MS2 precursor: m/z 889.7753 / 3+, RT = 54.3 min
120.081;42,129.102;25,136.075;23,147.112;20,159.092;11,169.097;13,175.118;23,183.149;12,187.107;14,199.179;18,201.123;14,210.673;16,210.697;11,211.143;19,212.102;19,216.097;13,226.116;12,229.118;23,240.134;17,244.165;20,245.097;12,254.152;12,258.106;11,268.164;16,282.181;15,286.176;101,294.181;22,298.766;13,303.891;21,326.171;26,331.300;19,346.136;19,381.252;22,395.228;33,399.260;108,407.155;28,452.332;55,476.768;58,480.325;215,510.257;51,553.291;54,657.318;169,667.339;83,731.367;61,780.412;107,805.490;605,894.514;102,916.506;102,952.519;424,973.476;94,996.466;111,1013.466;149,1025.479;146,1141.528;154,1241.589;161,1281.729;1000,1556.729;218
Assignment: RPLIPLDM(ox)PM(ox)TEEVQEVFDTFK
Confidence in the match: probable
Modifications: oxidation on M8 and oxidation on M10; Chemical formula: C119H187N27O38S2; Precursor mass error: +2.6 ppm; Cleavages seen: 9 of 21; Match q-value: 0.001; Protein match: Phosphoenolpyruvate carboxylase (PPAR00522_LOCUS12890, A0A7S0V0R6); Neutral mass: 2666.304 Da; Order not shown by the fragments: R1-I4, P5-D7, P9-E12, E13-V17
Peaks accounted for: immonium F at 120.08; y1-H2O at 129.10; y1 at 147.11; b3-H2O^2+ at 175.12; y2 at 294.18; int. PLD at 326.17; y3 at 395.23; a4 at 452.33; b8^2+ at 476.77; b4 at 480.33; y4 at 510.26; y5 at 657.32; b7 at 805.49; b8 at 952.52; y8-NH3 at 996.47; y10 at 1241.59

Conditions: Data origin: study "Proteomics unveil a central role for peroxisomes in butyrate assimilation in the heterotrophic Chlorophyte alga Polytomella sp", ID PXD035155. This sample is of Polytomella sp. SAG 198.80 origin. The sample: strain: SAG 198.80; material: cells; medium: HAP medium with acetate (1 gC/L); time: exponential growth phase. Digested with trypsin. Recorded on Q Exactive HF.